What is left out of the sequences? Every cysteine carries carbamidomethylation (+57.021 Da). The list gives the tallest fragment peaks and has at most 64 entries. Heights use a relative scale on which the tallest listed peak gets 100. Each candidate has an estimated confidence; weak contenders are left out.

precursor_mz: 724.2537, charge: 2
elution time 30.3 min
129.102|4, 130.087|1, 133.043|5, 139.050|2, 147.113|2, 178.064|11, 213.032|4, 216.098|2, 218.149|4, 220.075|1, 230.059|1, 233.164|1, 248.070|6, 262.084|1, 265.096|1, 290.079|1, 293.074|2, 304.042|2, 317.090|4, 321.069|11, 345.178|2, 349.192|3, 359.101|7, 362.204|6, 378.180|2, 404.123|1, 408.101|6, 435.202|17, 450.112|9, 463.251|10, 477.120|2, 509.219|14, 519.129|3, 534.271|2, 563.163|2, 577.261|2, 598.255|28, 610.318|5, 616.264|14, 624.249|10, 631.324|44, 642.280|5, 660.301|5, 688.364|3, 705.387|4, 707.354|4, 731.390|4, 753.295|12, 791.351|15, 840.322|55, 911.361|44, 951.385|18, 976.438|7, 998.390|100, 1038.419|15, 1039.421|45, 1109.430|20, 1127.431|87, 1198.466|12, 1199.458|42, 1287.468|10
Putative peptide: CCESASEDCMAK
Probability correct: 99%
Modifications: only the fixed ones
Explained intensity: 52%
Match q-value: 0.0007
Observed mass: 1446.493 Da
Stretches of unproven order: none
Marked peaks:
- y1-H2O, 129.102
- y1-NH3, 130.087
- a1, 133.043
- y1, 147.113
- y2, 218.149
- CE-CO internal, 262.084
- CE internal, 290.079
- a2, 293.074
- b2, 321.069
- y3, 349.192
- b3, 450.112
- y4, 509.219
- b4-H2O, 519.129
- y5, 624.249
- y6, 753.295
- y7, 840.322
- y8, 911.361
- y9, 998.390
- y10-H2O, 1109.430
- y10, 1127.431
- y11, 1287.468
Another precursor seems to contribute: SCCSCCPVGCAK/2 at m/z 723.26, with b2 248.070, y3 378.180, b3 408.101, y4 435.202, y5 534.271, y6 631.324, y7 791.351, y8 951.385, y9 1038.419

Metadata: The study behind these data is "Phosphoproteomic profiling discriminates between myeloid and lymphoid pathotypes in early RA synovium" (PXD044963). Material from Homo sapiens was analysed. Pilot study testing whether label-free phosphoproteome and total proteome profiling of small pre-treatment synovial biopsies from treatment-naive early rheumatoid arthritis patients can distinguish histological pathotypes and active kinase signalling. Eight biopsies were analysed, four of lymphoid and four of myeloid pathotype, and phosphosites were also correlated with clinical scores. Sample details: material: synovial tissue biopsy; clinical group: rheumatoid arthritis, lymphoid pathotype; treatment: none (treatment-naive); extract: total proteome. Proteins were proteolysed with trypsin. Instrument used: Q Exactive.